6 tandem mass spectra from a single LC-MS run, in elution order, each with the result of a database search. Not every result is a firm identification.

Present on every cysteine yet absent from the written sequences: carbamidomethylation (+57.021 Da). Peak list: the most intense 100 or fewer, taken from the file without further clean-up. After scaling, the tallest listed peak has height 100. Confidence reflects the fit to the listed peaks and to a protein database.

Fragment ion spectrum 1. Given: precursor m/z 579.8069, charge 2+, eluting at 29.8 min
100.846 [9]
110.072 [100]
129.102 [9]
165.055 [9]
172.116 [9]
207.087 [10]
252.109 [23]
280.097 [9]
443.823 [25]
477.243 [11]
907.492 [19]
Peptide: HNALFVGGSTR (prob. 60%) / other (prob. 40%)
Annotated peaks: immonium H 110.072 | b(2) 252.109 | y(5) 477.243 | y(9) 907.492

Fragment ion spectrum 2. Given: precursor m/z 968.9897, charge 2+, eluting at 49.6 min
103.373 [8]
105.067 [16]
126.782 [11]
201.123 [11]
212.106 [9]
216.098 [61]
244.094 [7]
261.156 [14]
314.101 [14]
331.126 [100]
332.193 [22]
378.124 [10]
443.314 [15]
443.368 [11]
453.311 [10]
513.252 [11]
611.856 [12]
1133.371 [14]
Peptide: SQDISQTTTIANTMIANK (prob. 60%) / other (prob. 40%)
Annotated peaks: int IS 201.123 | b(2) 216.098 | int QD 244.094 | y(2) 261.156 | b(3)-NH3 314.101 | b(3) 331.126 | y(3) 332.193

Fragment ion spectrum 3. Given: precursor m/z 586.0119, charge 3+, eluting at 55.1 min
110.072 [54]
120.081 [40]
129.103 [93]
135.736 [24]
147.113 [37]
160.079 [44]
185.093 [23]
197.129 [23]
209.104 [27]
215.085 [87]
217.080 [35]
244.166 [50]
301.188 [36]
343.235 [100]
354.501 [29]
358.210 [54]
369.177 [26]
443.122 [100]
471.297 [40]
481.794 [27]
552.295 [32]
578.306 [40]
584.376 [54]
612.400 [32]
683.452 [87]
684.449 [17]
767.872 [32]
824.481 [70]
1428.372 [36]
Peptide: LAAHANPGLDIVLIGGPK (prob. 90%)
Annotated peaks: immonium H 110.072 | y(1)-H2O 129.103 | y(1) 147.113 | y(2) 244.166 | y(3) 301.188 | y(4) 358.210 | y(5) 471.297 | b(6) 578.306 | y(6) 584.376 | y(7) 683.452 | y(7) 13C 684.449

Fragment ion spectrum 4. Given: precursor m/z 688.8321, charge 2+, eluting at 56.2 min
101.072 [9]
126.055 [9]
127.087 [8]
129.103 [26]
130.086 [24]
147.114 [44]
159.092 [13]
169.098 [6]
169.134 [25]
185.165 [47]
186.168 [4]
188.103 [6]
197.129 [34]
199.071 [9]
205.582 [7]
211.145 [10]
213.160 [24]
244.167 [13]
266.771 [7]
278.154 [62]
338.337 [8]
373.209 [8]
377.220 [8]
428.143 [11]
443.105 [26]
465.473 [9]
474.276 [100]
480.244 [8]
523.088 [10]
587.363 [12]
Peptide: QSDDGTWLPVMK (prob. 90%)
Annotated peaks: a(1) 101.072 | y(1)-H2O 129.103 | y(1)-NH3 130.086 | y(1) 147.114 | immonium W 159.092 | int PV-CO 169.134 | a(2) 188.103 | int PV 197.129 | b(2)-NH3 199.071 | int LP 211.145 | y(2) 278.154 | y(3) 377.220 | b(4)-H2O 428.143 | y(4) 474.276 | y(5) 587.363

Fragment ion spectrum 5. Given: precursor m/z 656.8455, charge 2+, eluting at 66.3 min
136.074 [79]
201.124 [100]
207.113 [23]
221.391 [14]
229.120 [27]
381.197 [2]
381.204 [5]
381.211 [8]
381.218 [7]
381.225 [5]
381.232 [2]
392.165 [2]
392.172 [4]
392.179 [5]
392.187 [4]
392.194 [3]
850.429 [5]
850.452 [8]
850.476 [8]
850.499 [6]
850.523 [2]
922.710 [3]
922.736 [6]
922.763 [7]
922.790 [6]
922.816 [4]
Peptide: DIYAIGDAISFK (prob. 90%)
Annotated peaks: immonium Y 136.074 | a(2) 201.124 | b(2) 229.120 | y(3) 381.211 | b(3) 392.179 | y(8) 850.476

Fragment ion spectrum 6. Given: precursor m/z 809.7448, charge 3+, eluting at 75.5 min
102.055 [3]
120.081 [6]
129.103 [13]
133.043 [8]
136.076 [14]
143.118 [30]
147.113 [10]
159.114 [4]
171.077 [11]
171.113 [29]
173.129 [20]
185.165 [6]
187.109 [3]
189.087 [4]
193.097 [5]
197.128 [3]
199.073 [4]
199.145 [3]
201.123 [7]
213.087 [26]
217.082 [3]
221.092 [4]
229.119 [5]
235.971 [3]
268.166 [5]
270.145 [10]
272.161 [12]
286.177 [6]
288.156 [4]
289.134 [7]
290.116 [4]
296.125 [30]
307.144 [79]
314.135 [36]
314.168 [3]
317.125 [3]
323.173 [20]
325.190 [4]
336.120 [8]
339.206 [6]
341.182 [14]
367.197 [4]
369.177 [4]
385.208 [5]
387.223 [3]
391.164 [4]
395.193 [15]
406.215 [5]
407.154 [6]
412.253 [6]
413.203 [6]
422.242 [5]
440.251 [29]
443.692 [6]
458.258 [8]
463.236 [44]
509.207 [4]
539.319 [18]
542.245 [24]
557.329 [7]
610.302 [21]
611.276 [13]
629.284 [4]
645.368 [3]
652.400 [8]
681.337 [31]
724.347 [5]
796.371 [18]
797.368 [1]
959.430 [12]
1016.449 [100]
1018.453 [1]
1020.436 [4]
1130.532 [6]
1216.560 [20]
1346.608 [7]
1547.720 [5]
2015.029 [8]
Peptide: GLTSVVIPDTVESIGYDAFGVCK (prob. 99%)
Annotated peaks: immonium E 102.055 | immonium F 120.081 | y(1)-H2O 129.103 | immonium C(cam) 133.043 | immonium Y 136.076 | a(2) 143.118 | y(1) 147.113 | int SV-CO 159.114 | int TS-H2O 171.077 | b(2) 171.113 | int TV-CO 173.129 | int SV 187.109 | int TS 189.087 | int GY-CO 193.097 | int DT-H2O 199.073 | int VV 199.145 | int TV 201.123 | int PD 213.087 | int DT 217.082 | int GY 221.092 | int VE 229.119 | int SVV-H2O 268.166 | int TSV-H2O 270.145 | b(3) 272.161 | int SVV 286.177 | int TSV 288.156 | y(2)-H2O 289.134 | y(2)-NH3 290.116 | int PDT-H2O 296.125 | y(2) 307.144 | int PDT 314.135 | int GVC 317.125 | int GYD 336.120 | b(4)-H2O 341.182 | int TSVV 387.223 | int DAFG 391.164 | y(3) 406.215 | int GYDA 407.154 | int PDTV 413.203 | b(5)-H2O 440.251 | b(5) 458.258 | y(4) 463.236 | b(6)-H2O 539.319 | int PDTVE 542.245 | b(6) 557.329 | y(5) 610.302 | b(7)-H2O 652.400 | y(6) 681.337 | y(7) 796.371 | y(7) 13C 797.368 | y(8) 959.430 | y(9) 1016.449 | y(11) 1216.560

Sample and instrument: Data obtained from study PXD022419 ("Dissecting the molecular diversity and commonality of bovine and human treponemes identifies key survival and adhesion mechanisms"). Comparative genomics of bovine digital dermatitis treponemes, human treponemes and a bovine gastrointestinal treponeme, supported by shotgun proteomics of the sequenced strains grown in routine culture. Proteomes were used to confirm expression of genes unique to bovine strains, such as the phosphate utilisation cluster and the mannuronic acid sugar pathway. Sample details: material: cell pellet. Cleaved with trypsin. Acquisition instrument: Q Exactive.